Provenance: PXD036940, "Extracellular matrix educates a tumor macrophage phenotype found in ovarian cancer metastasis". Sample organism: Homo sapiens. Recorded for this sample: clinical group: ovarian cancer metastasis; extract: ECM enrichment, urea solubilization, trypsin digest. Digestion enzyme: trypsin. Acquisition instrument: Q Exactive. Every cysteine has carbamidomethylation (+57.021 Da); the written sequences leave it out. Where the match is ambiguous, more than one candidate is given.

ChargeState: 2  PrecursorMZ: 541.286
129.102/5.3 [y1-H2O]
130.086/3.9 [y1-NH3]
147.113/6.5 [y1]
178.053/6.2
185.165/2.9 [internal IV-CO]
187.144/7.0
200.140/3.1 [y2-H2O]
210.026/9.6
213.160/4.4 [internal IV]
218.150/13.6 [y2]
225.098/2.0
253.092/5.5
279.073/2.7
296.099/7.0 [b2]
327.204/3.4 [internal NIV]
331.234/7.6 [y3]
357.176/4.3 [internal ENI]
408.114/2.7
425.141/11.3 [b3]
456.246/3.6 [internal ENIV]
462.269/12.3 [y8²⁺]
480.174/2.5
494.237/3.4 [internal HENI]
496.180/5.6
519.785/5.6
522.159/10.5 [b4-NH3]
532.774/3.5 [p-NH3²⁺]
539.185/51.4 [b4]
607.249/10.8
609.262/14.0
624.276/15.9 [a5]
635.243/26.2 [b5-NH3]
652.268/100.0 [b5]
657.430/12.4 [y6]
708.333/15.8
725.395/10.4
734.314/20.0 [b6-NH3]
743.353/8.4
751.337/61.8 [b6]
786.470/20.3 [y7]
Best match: [Carbamyl]-DHENIVIAK [very likely]
Modified residues: carbamylation on the N-terminus; Formula: C46H76N14O16; Monoisotopic mass: 1080.5564 Da; Source protein: Protein disulfide-isomerase (P4HB, P07237); Residues: 416-424; Protein's organism: Homo sapiens; Residues whose order the peaks leave open: none